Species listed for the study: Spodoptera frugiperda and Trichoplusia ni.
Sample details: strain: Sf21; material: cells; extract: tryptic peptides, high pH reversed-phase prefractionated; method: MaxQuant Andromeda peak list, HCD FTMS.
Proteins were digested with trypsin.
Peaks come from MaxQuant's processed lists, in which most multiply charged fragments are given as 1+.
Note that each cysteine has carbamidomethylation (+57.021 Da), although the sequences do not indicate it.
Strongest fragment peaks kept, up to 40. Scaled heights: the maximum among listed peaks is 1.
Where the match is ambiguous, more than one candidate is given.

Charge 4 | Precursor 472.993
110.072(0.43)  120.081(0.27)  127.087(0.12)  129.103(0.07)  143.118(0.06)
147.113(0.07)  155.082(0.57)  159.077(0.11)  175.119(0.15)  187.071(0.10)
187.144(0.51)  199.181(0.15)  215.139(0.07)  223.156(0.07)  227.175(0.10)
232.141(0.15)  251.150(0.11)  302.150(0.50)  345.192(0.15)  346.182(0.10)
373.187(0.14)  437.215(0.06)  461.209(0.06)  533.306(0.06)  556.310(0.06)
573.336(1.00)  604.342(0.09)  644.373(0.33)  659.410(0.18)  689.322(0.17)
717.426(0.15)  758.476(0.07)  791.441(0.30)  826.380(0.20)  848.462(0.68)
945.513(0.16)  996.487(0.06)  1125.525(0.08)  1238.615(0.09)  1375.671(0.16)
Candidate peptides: {"TLADLHIEGIHDLNN[Deamidated]GR": "50%", "TLADLHIEGIHDLN[Deamidated]NGR": "50%"}
Fragment matches, assuming the first:
mz,ion
175.119,y1+
232.141,y2+
461.209,y4+
689.322,y6+
826.380,y7+
996.487,y9+
1125.525,y10+
1238.615,y11+
1375.671,y12+
215.139,b2+
187.144,a2+
437.215,int(ADLH)
110.072,H immonium